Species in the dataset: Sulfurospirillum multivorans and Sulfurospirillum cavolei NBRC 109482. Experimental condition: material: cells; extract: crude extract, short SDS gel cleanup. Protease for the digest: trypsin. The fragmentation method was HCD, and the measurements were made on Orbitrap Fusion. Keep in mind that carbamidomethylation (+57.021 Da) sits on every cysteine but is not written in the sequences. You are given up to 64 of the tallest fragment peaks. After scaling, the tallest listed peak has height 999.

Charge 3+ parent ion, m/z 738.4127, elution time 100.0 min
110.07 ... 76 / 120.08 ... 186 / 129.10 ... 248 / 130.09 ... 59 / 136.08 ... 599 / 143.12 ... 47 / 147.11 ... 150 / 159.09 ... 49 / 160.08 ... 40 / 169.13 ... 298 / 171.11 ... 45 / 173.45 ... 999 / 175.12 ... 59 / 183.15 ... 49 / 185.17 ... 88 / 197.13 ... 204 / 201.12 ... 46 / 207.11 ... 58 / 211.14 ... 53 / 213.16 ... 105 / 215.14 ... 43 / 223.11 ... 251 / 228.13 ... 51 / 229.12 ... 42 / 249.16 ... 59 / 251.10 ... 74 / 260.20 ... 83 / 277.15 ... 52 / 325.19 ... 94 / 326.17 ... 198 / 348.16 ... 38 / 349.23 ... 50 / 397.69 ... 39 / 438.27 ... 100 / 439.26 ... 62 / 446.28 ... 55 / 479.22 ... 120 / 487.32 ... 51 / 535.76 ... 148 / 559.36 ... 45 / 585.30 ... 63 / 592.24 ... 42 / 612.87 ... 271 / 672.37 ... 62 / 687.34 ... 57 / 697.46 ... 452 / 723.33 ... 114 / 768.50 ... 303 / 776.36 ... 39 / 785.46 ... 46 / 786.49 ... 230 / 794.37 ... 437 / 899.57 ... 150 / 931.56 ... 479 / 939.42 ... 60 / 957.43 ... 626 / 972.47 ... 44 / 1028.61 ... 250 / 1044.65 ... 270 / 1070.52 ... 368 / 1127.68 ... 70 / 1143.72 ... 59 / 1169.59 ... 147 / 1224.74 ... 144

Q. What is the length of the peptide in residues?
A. It has 19 residues.

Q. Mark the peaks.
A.
- 147.11: y1 +K
- 260.20: y2 +L
- 487.32: y4 +NI
- 697.46: y6 +PL
- 349.23: y6++
- 768.50: y7 +A
- 931.56: y8 +Y
- 1044.65: y9 +L
- 1143.72: y10 +V
- 723.33: b6
- 794.37: b7 +A
- 397.69: b7++
- 957.43: b8 +Y
- 479.22: b8++
- 1070.52: b9 +L
- 535.76: b9++
- 1169.59: b10 +V
- 585.30: b10++
- 129.10: y1-H2O
- 130.09: y1-NH3
- 592.24: b5-H2O
- 776.36: b7-H2O
- 939.42: b8-H2O
- 183.15: internal PL-CO
- 185.17: internal LV-CO
- 201.12: internal VE-CO
- 211.14: internal PL
- 213.16: internal LV
- 228.13: internal LN
- 229.12: internal VE
- 249.16: internal YL-CO
- 277.15: internal YL
- 325.19: internal PLN
- 438.27: internal PLNI
- 110.07: Imm-H
- 136.08: Imm-Y

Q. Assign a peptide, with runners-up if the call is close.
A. EHVEDIAYLVLYAPLNILK, confident, 98%

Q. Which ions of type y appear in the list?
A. y1, y2, y4, y6, y7, y8, y9 and y10.

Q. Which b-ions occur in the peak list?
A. b6, b7, b8, b9 and b10.